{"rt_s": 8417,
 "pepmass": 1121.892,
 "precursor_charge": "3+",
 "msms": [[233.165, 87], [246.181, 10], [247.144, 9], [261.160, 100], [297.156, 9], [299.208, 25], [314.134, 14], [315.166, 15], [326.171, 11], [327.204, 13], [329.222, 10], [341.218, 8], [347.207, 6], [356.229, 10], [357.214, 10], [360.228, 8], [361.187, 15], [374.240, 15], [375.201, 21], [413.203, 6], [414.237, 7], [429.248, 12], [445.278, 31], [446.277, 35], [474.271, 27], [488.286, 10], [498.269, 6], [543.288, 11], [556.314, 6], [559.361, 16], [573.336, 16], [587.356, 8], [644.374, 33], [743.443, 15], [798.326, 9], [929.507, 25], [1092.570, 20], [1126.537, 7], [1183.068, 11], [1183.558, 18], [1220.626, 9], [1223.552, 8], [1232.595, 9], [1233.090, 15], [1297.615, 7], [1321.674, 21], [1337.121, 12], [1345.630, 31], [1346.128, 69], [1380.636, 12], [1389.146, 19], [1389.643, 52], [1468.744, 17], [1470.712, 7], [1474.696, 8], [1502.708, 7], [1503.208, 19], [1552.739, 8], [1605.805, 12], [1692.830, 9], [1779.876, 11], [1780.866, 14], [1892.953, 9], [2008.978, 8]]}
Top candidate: IFVGGISPEVNNEDLSSHFTQYGEVAQAQVK - near certain
Molecular formula: C149H227N39O50
Calculated monoisotopic mass: 3362.6419 Da
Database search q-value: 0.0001
From protein: RRM domain-containing protein (sqd-1, Q4W5P0)
Protein's organism: Caenorhabditis elegans
Interpreted peaks: 246.181 y2 +VK | 374.240 y3 +Q | 445.278 y4 +A | 573.336 y5 +Q | 644.374 y6 +A | 743.443 y7 +V | 929.507 y9 +GE | 1092.570 y10 +Y | 1220.626 y11 +Q | 1321.674 y12 +T | 1468.744 y13 +F | 1605.805 y14 +H | 1692.830 y15 +S | 1779.876 y16 +S | 1892.953 y17 +L | 1232.595 y22++ | 1345.630 y24++ +PE | 1389.146 y25++ +S | 1502.708 y28++ +GGI | 261.160 b2 +IF | 360.228 b3 +V | 474.271 b5 +GG | 587.356 b6 +I | 356.229 y3-H2O | 357.214 y3-NH3 | 556.314 y5-NH3 | 1337.121 y24-NH3++ | 1380.636 y25-NH3++ | 233.165 a2 | 446.277 a5 | 559.361 a6 | 247.144 int FV | 314.134 int SPE | 315.166 int GGIS | 326.171 int PEV | 327.204 int VGGI | 361.187 int FVGG | 413.203 int SPEV | 1233.090 y22++ isotope | 1346.128 y24++ isotope | 1389.643 y25++ isotope | 1503.208 y28++ isotope | 1780.866 y16 isotope

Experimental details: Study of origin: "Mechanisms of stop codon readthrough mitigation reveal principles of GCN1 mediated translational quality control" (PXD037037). The study's record names Caenorhabditis elegans and Homo sapiens. The digest was prepared with trypsin. Spectra were recorded on Q Exactive HF using HCD fragmentation.